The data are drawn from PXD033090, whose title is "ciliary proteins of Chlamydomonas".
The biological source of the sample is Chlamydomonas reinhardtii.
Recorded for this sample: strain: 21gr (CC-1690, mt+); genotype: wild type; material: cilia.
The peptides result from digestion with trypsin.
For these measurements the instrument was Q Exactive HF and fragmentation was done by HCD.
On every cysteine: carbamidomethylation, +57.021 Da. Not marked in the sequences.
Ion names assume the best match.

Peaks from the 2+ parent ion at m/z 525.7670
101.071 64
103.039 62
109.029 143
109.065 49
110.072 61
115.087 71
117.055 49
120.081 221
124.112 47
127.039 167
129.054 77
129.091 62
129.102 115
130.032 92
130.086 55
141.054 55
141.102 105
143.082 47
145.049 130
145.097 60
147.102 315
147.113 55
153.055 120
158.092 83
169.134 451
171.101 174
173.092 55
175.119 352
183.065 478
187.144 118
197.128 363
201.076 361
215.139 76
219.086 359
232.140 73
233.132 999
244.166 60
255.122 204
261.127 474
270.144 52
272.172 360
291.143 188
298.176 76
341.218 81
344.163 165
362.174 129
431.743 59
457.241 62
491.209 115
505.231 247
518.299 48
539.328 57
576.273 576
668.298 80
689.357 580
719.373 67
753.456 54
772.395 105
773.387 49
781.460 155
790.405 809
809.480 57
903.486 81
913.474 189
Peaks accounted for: 233.132 (a2), 790.405 (y7), 689.357 (y6), 576.273 (y5), 261.127 (b2), 197.128 (b2-CH4SO), 175.119 (y1), 505.231 (y4), 344.163 (b3-H2O), 362.174 (b3), 187.144 (int LT-CO), 772.395 (y7-H2O), 158.092 (y1-NH3), 903.486 (y8), 215.139 (int LT), 298.176 (b3-CH4SO)
Best match: M(+15.99)LTLASNER, high
Mods: oxidation on M1 | Elemental formula: C42H75N13O16S | Monoisotopic mass: 1049.5175 Da | Matched intensity: 46% | Cleavages seen: 6 of 8 | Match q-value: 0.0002 | Precursor neutral mass: 1049.519 Da